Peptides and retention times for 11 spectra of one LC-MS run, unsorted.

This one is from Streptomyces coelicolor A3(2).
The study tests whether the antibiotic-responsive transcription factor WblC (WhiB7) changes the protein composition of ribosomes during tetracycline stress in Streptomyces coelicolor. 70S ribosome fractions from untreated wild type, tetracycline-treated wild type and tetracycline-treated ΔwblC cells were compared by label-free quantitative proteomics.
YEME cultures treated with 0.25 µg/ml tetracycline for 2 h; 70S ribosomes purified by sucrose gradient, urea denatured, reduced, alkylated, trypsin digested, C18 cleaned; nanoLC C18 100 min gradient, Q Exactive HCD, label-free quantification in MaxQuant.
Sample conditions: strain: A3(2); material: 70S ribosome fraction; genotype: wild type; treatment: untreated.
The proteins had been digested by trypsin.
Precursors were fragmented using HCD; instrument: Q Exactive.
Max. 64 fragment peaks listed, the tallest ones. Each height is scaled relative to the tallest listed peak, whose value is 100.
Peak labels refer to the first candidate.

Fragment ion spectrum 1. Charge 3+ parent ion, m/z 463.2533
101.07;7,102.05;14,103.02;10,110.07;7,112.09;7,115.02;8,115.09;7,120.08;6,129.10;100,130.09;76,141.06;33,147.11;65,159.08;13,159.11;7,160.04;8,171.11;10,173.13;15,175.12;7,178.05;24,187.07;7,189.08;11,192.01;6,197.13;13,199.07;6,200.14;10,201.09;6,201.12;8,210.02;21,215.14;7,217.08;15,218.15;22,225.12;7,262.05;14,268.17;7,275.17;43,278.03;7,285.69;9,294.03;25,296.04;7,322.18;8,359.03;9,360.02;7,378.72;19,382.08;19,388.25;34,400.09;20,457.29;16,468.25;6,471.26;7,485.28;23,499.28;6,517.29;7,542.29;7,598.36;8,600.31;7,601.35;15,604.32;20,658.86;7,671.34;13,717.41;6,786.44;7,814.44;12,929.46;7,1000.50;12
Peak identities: 129.10 (y1-H2O); 130.09 (y1-NH3); 147.11 (y1); 275.17 (y3); 388.25 (y4); 485.28 (KRAE internal); 218.15 (y2); 604.32 (y6); 601.35 (y11²⁺); 102.05 (imm E); 671.34 (b6); 159.08 (a2); 1000.50 (b9); 200.14 (y2-H2O); 201.12 (y2-NH3); 517.29 (y5); 658.86 (y12²⁺); 542.29 (b5); 187.07 (b2); 112.09 (imm R-NH3); 471.26 (b4); 717.41 (y7); 499.28 (y5-H2O)
Interpretation: ADKRAELSELGAK
Match probability: 99%
Retention time: 16.6 min

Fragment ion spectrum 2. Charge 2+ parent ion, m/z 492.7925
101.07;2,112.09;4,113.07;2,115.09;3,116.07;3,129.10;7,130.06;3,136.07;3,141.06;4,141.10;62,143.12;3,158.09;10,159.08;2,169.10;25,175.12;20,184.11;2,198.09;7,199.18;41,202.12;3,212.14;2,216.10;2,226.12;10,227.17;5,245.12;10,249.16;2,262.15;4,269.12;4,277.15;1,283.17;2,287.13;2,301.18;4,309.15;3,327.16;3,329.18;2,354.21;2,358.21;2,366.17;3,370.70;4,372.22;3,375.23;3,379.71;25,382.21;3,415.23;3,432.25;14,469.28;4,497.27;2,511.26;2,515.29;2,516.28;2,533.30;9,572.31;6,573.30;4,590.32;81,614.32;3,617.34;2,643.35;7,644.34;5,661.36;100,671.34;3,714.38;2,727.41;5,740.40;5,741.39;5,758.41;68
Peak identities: 661.36 (y7); 590.32 (y6); 758.41 (y8); 141.10 (PA-CO internal); 199.18 (a2); 169.10 (PA internal); 379.71 (y8²⁺); 175.12 (y1); 432.25 (y4); 226.12 (PAG internal); 245.12 (y2-NH3); 158.09 (y1-NH3); 533.30 (y5); 643.35 (y7-H2O); 198.09 (GTG-H2O internal); 572.31 (y6-H2O); 740.40 (y8-H2O); 741.39 (y8-NH3); 644.34 (y7-NH3); 227.17 (b2); 370.70 (y8-H2O²⁺); 262.15 (y2); 141.06 (GT-H2O internal); 573.30 (y6-NH3); 112.09 (imm R-NH3); 415.23 (y4-NH3); 375.23 (y3); 327.16 (PAGT internal); 159.08 (GT internal); 358.21 (y3-NH3); 287.13 (AGTG internal); 329.18 (GTGL internal); 515.29 (y5-H2O); 497.27 (PAGTGL internal); 216.10 (GTG internal)
Interpretation: LIPAGTGLSR
Match probability: 99%
Retention time: 28.3 min

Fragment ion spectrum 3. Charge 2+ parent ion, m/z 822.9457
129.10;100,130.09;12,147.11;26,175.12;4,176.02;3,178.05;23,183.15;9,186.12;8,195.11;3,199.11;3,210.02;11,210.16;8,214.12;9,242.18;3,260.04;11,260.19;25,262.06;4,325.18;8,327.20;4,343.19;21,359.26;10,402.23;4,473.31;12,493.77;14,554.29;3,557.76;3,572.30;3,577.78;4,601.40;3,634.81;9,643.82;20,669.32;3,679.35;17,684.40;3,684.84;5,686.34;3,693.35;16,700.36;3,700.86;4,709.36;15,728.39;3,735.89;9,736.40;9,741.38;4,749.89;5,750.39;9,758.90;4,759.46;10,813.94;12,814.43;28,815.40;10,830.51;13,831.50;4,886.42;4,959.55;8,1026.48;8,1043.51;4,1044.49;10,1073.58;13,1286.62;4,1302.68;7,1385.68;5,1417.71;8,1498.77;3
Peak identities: 129.10 (y1-H2O); 814.43 (p-NH3²⁺); 147.11 (y1); 260.19 (y2); 343.19 (b3); 643.82 (b12²⁺); 693.35 (b13²⁺); 709.36 (y13²⁺); 1073.58 (y10); 830.51 (y8); 130.09 (y1-NH3); 473.31 (y4); 813.94 (p-H2O²⁺); 759.46 (y7); 1044.49 (b10); 359.26 (y3); 750.39 (y14-NH3²⁺); 214.12 (NV internal); 634.81 (b12-H2O²⁺); 210.16 (b2-H2O); 186.12 (NV-CO internal); 1026.48 (b10-H2O); 1417.71 (y13); 325.18 (b3-H2O); 959.55 (y9); 1302.68 (y12); 1385.68 (b13); 684.84 (b13-NH3²⁺); 749.89 (b14²⁺); 758.90 (y14²⁺); 700.86 (y13-NH3²⁺); 886.42 (b8); 741.38 (b14-NH3²⁺); 327.20 (NVI internal); 577.78 (b11-H2O²⁺); 1286.62 (b12); 686.34 (b6); 601.40 (y5); 700.36 (y13-H2O²⁺); 554.29 (b5-H2O); 1498.77 (b14); 572.30 (b5); 669.32 (b6-NH3); 242.18 (y2-H2O)
Interpretation: KVDTQNEAGTKNVIK
Match probability: 99%
Retention time: 9.3 min

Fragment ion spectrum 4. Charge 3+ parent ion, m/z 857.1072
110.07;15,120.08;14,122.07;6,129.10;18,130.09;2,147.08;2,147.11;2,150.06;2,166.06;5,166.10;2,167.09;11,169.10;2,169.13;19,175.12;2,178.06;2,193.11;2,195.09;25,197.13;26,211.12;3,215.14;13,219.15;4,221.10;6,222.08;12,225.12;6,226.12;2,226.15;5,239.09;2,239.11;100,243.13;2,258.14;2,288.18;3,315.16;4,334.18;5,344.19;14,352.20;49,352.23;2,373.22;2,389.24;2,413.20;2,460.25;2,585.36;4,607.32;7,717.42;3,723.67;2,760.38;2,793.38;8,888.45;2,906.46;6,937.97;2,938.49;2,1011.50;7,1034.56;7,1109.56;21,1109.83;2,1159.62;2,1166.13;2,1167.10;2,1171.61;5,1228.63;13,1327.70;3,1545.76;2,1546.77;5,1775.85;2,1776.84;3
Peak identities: 239.11 (b2); 352.20 (b3); 197.13 (PV internal); 195.09 (GH internal); 1109.56 (y20²⁺); 169.13 (PV-CO internal); 110.07 (imm H); 344.19 (PVF internal); 120.08 (imm F); 1228.63 (y11); 167.09 (GH-CO internal); 793.38 (y7); 607.32 (y5); 1034.56 (y9); 1011.50 (y18²⁺); 221.10 (b2-H2O); 906.46 (y8); 1171.61 (y10); 334.18 (b3-H2O); 211.12 (a2); 1327.70 (y12); 175.12 (y1); 1545.76 (y14); 460.25 (y4); 937.97 (y17²⁺); 1775.85 (y16); 373.22 (y3); 888.45 (y16²⁺)
Interpretation: THIPVFVTESMVGHKLGEFSPTR
Match probability: 99%
Retention time: 67.7 min

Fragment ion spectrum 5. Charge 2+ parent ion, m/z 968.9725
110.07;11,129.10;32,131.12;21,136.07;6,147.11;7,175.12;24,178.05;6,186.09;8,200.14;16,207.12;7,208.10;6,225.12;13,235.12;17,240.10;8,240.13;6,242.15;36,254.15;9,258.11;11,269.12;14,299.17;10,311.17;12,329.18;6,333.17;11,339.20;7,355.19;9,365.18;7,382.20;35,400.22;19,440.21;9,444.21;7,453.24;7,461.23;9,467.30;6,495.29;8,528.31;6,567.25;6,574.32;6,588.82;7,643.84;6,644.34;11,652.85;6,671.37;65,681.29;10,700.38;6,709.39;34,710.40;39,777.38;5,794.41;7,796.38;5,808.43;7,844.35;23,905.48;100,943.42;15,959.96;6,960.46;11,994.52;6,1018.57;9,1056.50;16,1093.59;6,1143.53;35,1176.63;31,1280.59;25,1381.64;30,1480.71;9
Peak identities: 1143.53 (y9); 1381.64 (y11); 1280.59 (y10); 175.12 (y1); 844.35 (y6); 1056.50 (y8); 200.14 (b2); 943.42 (y7); 311.17 (b3-H2O); 960.46 (p-NH3²⁺); 110.07 (imm H); 681.29 (y5); 1480.71 (y12); 440.21 (b4-NH3); 794.41 (b7); 959.96 (p-H2O²⁺); 329.18 (b3); 1093.59 (b10); 136.07 (imm Y); 567.25 (y4); 994.52 (b9); 777.38 (b7-NH3); 796.38 (y13-NH3²⁺)
Interpretation: AKEQVTHSLVYNYNDR
Match probability: 99%
Retention time: 23.1 min

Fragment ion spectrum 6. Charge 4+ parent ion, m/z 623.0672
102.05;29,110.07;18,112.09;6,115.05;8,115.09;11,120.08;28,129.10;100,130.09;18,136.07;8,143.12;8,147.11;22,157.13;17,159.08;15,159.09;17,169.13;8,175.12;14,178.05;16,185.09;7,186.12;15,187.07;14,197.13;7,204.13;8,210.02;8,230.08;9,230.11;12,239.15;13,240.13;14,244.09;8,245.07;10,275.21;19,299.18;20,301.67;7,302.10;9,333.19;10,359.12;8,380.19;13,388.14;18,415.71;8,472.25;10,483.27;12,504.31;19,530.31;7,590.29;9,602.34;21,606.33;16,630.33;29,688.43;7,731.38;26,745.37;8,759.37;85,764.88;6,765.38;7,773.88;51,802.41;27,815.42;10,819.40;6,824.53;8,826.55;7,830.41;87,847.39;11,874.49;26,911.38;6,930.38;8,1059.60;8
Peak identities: 129.10 (y1-H2O); 830.41 (b8); 759.37 (b7); 773.88 (y15²⁺); 102.05 (imm E); 630.33 (b6); 120.08 (imm F); 802.41 (a8); 731.38 (a7); 874.49 (y8); 147.11 (y1); 602.34 (a6); 299.18 (b3); 275.21 (y2); 504.31 (y4); 130.09 (y1-NH3); 159.08 (GE-CO internal); 186.12 (GK internal); 187.07 (GE internal); 380.19 (b7²⁺); 483.27 (b5); 230.11 (TQ internal); 115.09 (a2); 472.25 (b9²⁺); 245.07 (ED internal); 302.10 (GED internal); 415.71 (b8²⁺); 745.37 (y14²⁺); 359.12 (GGED internal); 1059.60 (y10); 115.05 (GG internal); 244.09 (GGE internal); 765.38 (y15-H2O²⁺ 13C); 185.09 (PS internal); 530.31 (y10²⁺); 688.43 (y6); 764.88 (y15-H2O²⁺); 112.09 (imm R-NH3)
Interpretation: AARPSFEAIGGEDEGKGEAITQKK
Match probability: 99%
Retention time: 26.0 min

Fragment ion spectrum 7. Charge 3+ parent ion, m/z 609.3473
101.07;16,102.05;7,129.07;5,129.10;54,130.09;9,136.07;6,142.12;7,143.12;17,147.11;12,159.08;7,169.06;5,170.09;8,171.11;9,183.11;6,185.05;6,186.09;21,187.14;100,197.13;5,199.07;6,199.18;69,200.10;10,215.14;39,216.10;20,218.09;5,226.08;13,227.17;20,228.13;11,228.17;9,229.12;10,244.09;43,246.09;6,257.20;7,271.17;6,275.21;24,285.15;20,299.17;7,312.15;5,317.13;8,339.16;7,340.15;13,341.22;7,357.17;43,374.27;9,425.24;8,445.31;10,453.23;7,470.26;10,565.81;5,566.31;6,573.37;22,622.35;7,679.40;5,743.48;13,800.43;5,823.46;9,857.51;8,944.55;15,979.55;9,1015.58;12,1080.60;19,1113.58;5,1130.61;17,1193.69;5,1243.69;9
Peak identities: 199.18 (a2); 129.10 (y1-H2O); 357.17 (LNE internal); 275.21 (y2); 573.37 (y6); 227.17 (b2); 285.15 (NGL internal); 1130.61 (y12); 944.55 (y10); 743.48 (y8); 147.11 (y1); 1015.58 (y11); 228.13 (GLG internal); 470.26 (b4); 200.10 (GAA internal); 445.31 (y4); 374.27 (y3); 1243.69 (y13); 130.09 (y1-NH3); 857.51 (y9); 102.05 (imm E); 339.16 (LNE-H2O internal); 453.23 (b4-NH3); 299.17 (GLGA internal); 622.35 (y13²⁺); 341.22 (b3); 257.20 (y2-H2O); 566.31 (b5-NH3); 1113.58 (y12-NH3); 800.43 (y16²⁺); 565.81 (y12²⁺); 679.40 (b6-NH3)
Interpretation: LLNELLDASNGLGAAVKK
Match probability: 99%
Probably co-isolated: TLVANMITGVTQGYVKK, 3+, precursor 608.34. Ions: 215.14 (b2); 823.46 (y7); 979.55 (y9); 1080.60 (y10); 1193.69 (y11)
Retention time: 72.1 min

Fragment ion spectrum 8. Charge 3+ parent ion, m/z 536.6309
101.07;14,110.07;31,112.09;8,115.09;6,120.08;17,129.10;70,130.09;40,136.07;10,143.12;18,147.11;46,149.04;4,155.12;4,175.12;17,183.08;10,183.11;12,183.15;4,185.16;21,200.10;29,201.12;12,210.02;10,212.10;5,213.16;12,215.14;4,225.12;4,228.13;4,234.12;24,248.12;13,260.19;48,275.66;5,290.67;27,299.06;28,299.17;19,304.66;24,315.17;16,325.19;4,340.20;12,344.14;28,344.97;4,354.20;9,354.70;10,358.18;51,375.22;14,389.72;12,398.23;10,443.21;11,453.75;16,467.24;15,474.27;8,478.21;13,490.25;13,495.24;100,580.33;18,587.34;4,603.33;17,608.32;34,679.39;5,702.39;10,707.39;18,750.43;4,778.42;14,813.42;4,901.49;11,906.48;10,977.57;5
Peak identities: 495.24 (b4); 129.10 (y1-H2O); 358.18 (b3); 260.19 (y2); 147.11 (y1); 130.09 (y1-NH3); 608.32 (b5); 110.07 (imm H); 200.10 (AQ internal); 344.14 (IDD internal); 304.66 (b5²⁺); 185.16 (IV-CO internal); 299.17 (VAQ internal); 580.33 (a5); 707.39 (b6); 603.33 (y5); 453.75 (b8²⁺); 467.24 (a4); 778.42 (b7); 375.22 (y3); 101.07 (imm Q); 478.21 (b4-NH3); 490.25 (y4); 248.12 (b4²⁺); 213.16 (IV internal); 389.72 (b7²⁺); 443.21 (VIDD internal); 901.49 (y8); 702.39 (y6); 906.48 (b8); 354.20 (b6²⁺); 112.09 (imm R-NH3); 679.39 (a6); 228.13 (QV internal); 813.42 (y7-NH3); 750.43 (a7)
Interpretation: SNRHIVAQVIDDIK
Match probability: 99%
Retention time: 45.6 min

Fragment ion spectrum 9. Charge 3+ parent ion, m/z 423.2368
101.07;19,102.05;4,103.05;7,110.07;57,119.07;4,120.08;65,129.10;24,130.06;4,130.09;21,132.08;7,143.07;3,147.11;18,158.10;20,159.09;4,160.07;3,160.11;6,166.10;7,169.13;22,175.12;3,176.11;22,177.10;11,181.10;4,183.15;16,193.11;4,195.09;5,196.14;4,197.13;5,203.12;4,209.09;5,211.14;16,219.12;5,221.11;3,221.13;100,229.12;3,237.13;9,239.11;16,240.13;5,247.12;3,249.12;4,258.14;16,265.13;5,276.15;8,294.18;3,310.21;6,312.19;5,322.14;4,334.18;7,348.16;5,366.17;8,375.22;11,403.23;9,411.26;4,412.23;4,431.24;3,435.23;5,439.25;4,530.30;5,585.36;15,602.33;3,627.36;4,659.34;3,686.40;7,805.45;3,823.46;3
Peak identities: 221.13 (a2); 120.08 (imm F); 110.07 (imm H); 129.10 (y1-H2O); 169.13 (PV-CO internal); 130.09 (y1-NH3); 147.11 (y1); 258.14 (y2-H2O); 183.15 (PI-CO internal); 211.14 (PI internal); 239.11 (HT internal); 585.36 (y5); 375.22 (y3); 237.13 (VH internal); 403.23 (y7-H2O²⁺); 276.15 (y2); 334.18 (PVH internal); 686.40 (y6); 310.21 (PIV internal); 312.19 (TPI internal); 197.13 (PV internal); 435.23 (PVHT internal); 412.23 (y7²⁺); 102.05 (imm E); 130.06 (y2-NH3²⁺); 439.25 (PIVE internal); 249.12 (b2); 411.26 (TPIV internal); 805.45 (y7-H2O); 294.18 (TPI-H2O internal); 229.12 (VE internal); 823.46 (y7)
Interpretation: TFPVHTPIVEK
Match probability: 99%
Retention time: 39.5 min

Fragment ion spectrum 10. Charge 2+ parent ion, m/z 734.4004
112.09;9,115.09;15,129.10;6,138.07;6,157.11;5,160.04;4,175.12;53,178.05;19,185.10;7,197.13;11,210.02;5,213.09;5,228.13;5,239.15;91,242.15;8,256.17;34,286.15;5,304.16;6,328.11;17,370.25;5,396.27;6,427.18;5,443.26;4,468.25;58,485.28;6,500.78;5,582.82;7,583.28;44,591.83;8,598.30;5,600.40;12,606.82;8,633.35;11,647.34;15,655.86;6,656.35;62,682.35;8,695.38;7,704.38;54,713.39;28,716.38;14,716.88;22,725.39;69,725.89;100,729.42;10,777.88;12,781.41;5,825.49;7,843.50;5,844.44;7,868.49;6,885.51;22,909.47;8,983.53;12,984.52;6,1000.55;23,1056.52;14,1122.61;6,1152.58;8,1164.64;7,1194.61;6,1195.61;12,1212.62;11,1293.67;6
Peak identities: 725.89 (p-NH3²⁺); 239.15 (b2-NH3); 725.39 (p-H2O²⁺); 468.25 (b4); 175.12 (y1); 583.28 (b5); 256.17 (b2); 1000.55 (y8); 885.51 (y7); 328.11 (PDD internal); 647.34 (b11²⁺); 983.53 (y8-NH3); 1212.62 (y10); 112.09 (imm R-NH3); 909.47 (b8); 682.35 (b6); 606.82 (y10²⁺); 1164.64 (b10); 582.82 (b10²⁺); 868.49 (y7-NH3); 1293.67 (b11); 1194.61 (y10-H2O); 304.16 (y2); 213.09 (PD internal); 286.15 (y2-H2O); 598.30 (y10-NH3²⁺); 228.13 (VQ internal); 157.11 (y1-H2O); 781.41 (b7); 500.78 (y8²⁺); 427.18 (PDDV internal); 443.26 (y7²⁺)
Interpretation: VRPDDVVQVRER
Match probability: 99%
Retention time: 17.9 min

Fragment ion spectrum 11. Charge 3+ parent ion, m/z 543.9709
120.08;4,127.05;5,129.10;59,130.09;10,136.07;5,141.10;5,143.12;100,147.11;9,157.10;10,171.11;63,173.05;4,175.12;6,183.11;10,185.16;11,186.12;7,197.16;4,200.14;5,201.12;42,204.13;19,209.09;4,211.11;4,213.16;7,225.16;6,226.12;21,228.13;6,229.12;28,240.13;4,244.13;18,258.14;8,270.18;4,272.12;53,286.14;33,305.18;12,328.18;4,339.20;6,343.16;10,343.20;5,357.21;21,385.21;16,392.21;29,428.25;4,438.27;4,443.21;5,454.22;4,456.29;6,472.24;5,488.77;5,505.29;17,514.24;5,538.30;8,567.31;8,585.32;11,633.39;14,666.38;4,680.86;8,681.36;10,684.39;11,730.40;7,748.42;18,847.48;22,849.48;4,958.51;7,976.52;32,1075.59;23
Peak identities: 143.12 (a2); 171.11 (b2); 129.10 (y1-H2O); 272.12 (VGD internal); 201.12 (IS internal); 286.14 (GDI internal); 976.52 (y9); 392.21 (y4); 229.12 (DI internal); 1075.59 (y10); 847.48 (y8); 357.21 (DKI internal); 204.13 (y2); 748.42 (y7); 244.13 (DK internal); 505.29 (y5); 385.21 (VGDI internal); 633.39 (y6); 305.18 (y3); 185.16 (IV-CO internal); 343.16 (AVGD internal); 183.11 (IS-H2O internal); 157.10 (VG internal); 681.36 (y13²⁺ 13C); 130.09 (y1-NH3); 147.11 (y1); 538.30 (y10²⁺); 680.86 (y13²⁺); 213.16 (IV internal); 958.51 (y9-H2O); 186.12 (y2-H2O); 730.40 (y14²⁺); 228.13 (AVG internal); 343.20 (VDK internal); 472.24 (EVDK internal); 443.21 (VEVD internal); 488.77 (y9²⁺); 328.18 (DIV internal); 173.05 (GD internal); 270.18 (b3)
Interpretation: VAVGDIVEVDKISTGK
Match probability: 99%
Retention time: 53.6 min